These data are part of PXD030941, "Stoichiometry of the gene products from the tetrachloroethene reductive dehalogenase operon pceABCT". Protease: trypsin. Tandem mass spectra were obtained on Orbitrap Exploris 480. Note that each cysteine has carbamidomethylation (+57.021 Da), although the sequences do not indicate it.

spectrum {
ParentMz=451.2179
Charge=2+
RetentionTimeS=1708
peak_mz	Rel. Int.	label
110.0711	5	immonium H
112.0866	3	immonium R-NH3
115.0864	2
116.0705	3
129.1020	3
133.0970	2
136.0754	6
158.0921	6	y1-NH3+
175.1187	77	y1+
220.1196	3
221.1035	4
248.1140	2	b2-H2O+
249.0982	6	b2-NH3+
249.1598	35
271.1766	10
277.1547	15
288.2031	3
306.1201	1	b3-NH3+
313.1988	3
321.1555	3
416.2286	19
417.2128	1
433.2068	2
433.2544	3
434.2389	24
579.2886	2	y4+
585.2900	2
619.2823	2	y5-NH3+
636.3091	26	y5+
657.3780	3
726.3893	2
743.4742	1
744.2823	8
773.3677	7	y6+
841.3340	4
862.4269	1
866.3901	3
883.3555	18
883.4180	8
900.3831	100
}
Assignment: QHGQFER (confidence 98%)